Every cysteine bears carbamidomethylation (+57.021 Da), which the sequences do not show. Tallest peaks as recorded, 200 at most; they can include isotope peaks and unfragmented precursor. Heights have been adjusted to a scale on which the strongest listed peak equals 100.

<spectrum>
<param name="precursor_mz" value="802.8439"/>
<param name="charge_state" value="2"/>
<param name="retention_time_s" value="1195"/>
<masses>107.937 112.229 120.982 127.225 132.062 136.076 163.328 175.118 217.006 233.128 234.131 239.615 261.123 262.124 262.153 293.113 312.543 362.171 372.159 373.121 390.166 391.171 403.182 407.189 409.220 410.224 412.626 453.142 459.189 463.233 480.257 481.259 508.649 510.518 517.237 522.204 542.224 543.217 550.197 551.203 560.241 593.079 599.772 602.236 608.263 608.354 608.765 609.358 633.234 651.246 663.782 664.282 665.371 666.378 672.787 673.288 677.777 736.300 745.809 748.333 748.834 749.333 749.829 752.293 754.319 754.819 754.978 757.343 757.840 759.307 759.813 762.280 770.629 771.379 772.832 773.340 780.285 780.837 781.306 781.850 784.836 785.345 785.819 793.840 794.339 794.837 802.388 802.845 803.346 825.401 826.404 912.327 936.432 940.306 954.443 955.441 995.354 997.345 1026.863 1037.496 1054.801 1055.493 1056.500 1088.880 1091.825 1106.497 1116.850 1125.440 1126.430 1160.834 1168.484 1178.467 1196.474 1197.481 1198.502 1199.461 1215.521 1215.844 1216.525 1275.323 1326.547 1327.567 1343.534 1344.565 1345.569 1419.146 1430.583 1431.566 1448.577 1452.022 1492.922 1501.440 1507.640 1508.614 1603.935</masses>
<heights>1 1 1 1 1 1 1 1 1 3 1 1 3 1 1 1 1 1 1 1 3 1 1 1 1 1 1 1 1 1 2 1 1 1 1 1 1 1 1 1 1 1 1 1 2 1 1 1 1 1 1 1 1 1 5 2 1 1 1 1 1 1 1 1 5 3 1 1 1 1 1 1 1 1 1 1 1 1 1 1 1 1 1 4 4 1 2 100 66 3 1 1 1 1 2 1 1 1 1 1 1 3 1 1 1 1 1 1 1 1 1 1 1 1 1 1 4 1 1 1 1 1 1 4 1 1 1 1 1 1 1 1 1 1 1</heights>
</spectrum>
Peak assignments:
y1 +R	175.118
y2 +S	262.153
y3 +F	409.220
y4 +A	480.257
y5 +K	608.354
y6 +G	665.371
y7 +C	825.401
y8 +E	954.443
y9 +T	1055.493
y10 +C	1215.521
y10^2+	608.263
y11 +E	1344.565
y11^2+	672.787
y12 +Y	1507.640
y12^2+	754.319
b2 +PY	261.123
b3 +E	390.166
b4 +C	550.197
b5 +T	651.246
b6 +E	780.285
b7 +C	940.306
b8 +G	997.345
b9 +K	1125.440
b10 +A	1196.474
b11 +F	1343.534
b12 +S	1430.583
y4-NH3	463.233
y8-H2O	936.432
y9-H2O	1037.496
y10-NH3	1198.502
y11-H2O	1326.547
y11-H2O^2+	663.782
y12-NH3^2+	745.809
b3-H2O	372.159
b5-H2O	633.234
b6-H2O	762.280
b10-H2O	1178.467
a2	233.128
a3	362.171
a4	522.204
a6	752.293
a7	912.327
p-H2O^2+	793.840
p^2+	802.845
int. YE	293.113
int. YEC	453.142
Imm-Y	136.076
a2 isotope	234.131
b2 isotope	262.124
b3 isotope	391.171
y3 isotope	410.224
y4 isotope	481.259
b4 isotope	551.203
y10^2+ isotope	608.765
y5 isotope	609.358
y11-H2O^2+ isotope	664.282
y6 isotope	666.378
y11^2+ isotope	673.288
y12^2+ isotope	754.819
p-H2O^2+ isotope	794.339
p-H2O^2+ 2nd isotope	794.837
p^2+ isotope	803.346
y7 isotope	826.404
y8 isotope	955.441
y9 isotope	1056.500
b10 isotope	1197.481
y10 isotope	1216.525
y11 isotope	1345.569
Best candidate: PYECTECGKAFSR
Probability: 99%
Residues the ladder does not order: none

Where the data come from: Sample details: run type: standard. Peptide fragmentation: HCD. Sample: chemically synthesised peptides.